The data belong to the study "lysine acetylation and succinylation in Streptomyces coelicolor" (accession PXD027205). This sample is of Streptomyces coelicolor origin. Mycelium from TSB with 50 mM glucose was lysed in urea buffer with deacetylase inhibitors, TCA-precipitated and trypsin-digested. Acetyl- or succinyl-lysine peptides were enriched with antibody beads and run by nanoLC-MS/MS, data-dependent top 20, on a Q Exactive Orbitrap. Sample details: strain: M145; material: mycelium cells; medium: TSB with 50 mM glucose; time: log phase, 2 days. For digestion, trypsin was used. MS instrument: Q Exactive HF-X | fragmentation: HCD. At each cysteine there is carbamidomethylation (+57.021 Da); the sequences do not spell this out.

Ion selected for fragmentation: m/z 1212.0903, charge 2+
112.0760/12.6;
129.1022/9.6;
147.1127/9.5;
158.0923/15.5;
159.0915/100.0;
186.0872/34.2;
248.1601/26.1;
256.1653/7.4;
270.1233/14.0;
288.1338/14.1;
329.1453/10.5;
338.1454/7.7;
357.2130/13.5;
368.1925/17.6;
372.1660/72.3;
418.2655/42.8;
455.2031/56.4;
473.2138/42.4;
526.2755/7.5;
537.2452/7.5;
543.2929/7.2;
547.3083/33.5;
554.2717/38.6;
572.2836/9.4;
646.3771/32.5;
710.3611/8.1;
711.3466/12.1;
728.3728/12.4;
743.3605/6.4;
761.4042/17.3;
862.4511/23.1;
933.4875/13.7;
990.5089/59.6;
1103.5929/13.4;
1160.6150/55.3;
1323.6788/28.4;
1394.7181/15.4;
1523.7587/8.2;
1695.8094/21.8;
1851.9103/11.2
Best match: NAWTVK[+27.9949]GDEAYGLGATDVEGLTK (90%)
Modifications: formylation on K6
Theoretical neutral mass: 2422.1652 Da
Intensity explained: 94%
Protein's organism: Streptomyces coelicolor
Observed mass: 2422.166 Da
Assigned peaks:
147.1127	y1 +K
248.1601	y2 +T
418.2655	y4 +GL
547.3083	y5 +E
646.3771	y6 +V
761.4042	y7 +D
862.4511	y8 +T
933.4875	y9 +A
990.5089	y10 +G
1103.5929	y11 +L
1160.6150	y12 +G
1323.6788	y13 +Y
1394.7181	y14 +A
1523.7587	y15 +E
1695.8094	y17 +GD
1851.9103	y18 +K[+27.9949]
186.0872	b2 +NA
372.1660	b3 +W
473.2138	b4 +T
572.2836	b5 +V
728.3728	b6 +K[+27.9949]
129.1022	y1-H2O
543.2929	y11-H2O 2+
455.2031	b4-H2O
554.2717	b5-H2O
710.3611	b6-H2O
711.3466	b6-NH3
158.0923	a2
256.1653	int. VK[+27.9949]
270.1233	int. WT-H2O
288.1338	int. WT
329.1453	int. K[+27.9949]GD
357.2130	int. TVK[+27.9949]
159.0915	Imm-W